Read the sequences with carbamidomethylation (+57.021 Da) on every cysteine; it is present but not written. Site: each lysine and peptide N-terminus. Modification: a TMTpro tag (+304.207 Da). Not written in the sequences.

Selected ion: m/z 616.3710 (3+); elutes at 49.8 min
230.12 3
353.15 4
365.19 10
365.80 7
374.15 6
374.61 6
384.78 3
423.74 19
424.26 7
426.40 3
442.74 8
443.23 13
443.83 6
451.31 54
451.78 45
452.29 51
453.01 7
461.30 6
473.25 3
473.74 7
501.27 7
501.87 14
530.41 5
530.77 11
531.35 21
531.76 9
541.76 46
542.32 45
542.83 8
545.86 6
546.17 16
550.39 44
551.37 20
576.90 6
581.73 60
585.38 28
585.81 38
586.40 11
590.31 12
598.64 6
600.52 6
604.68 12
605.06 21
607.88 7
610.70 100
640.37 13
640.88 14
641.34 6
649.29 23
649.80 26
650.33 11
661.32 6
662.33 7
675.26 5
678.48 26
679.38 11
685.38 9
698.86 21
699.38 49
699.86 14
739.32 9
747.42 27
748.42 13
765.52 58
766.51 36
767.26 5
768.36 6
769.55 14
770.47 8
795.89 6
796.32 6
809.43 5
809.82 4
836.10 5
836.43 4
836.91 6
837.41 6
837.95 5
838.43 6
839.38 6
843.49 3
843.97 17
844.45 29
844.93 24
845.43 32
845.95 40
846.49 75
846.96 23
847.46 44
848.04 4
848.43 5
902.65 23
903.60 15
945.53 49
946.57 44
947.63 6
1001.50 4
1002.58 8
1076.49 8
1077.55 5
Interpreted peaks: 451.31 [y(1)], 550.39 [y(2)], 678.48 [y(3)], 765.52 [y(4)], 902.65 [y(5)], 451.78 [y(5)(2+)], 461.30 [b(2)], 747.42 [b(5)], 846.49 [b(6)], 423.74 [b(6)(2+)], 945.53 [b(7)], 473.25 [b(7)(2+)], 541.76 [b(8)(2+)], 585.81 [b(9)(2+)], 649.29 [b(10)(2+)], 699.38 [b(11)(2+)], 640.37 [b(10)-H2O(2+)], 610.70 [precursor-H2O(3+)], 551.37 [y(2) isotope], 679.38 [y(3) isotope], 766.51 [y(4) isotope], 903.60 [y(5) isotope]
Interpretation: GVGTQVVHSQVK
Estimated confidence: 0.99
Alternative assignments: none close
Mods: only the fixed ones
Elemental formula: C69[13C]14H141N19[15N]4O23
Calculated monoisotopic mass: 1846.0922 Da
Mass error: -0.5 ppm
Matched intensity: 44%
Bond coverage: 8 of 11
Measured neutral mass: 1846.091 Da
Order not fixed by the main ion series: G1-V2, G3-Q5

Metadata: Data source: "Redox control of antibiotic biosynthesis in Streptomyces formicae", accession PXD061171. Organism of origin: Streptomyces formicae. Sample conditions: material: whole-cell biomass; medium: SFM agar; time: 5 days growth. Digestion: trypsin. Instrument used: Orbitrap Eclipse. Fragmentation used: CID. Fragment tolerance: 0.5 m/z.